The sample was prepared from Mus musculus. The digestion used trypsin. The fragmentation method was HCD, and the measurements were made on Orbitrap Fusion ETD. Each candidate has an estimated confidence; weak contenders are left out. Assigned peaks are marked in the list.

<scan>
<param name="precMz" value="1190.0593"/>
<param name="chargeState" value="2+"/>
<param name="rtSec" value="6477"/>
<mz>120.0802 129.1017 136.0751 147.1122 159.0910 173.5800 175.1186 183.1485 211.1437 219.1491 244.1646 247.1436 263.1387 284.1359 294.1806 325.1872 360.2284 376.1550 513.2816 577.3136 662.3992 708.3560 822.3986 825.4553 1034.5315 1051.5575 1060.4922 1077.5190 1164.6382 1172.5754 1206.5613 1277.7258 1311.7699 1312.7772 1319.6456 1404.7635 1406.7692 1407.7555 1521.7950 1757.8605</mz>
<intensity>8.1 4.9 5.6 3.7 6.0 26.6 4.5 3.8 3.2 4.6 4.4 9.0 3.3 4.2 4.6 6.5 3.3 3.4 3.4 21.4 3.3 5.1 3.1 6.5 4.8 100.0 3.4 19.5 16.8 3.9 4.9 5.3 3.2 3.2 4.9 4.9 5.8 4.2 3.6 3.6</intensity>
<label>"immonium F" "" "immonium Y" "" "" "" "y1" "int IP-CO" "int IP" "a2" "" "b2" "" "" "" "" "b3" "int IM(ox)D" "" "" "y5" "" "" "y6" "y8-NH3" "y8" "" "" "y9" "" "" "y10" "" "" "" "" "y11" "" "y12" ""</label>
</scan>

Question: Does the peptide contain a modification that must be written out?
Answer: Yes, modified as follows: oxidation on M4 and methylthio (MMTS) blocking on C7.

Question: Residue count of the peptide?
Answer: 19 amino acid residues.

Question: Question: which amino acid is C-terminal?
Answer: R, that is, arginine.

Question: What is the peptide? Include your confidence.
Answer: VFIM(ox)DSC(mmts)DELIPEYLNFIR (0.99)

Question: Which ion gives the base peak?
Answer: Peak at m/z 1051.5575, assigned y8: the last 8 residues (PEYLNFIR), charge 1+.

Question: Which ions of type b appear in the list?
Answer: b2 and b3.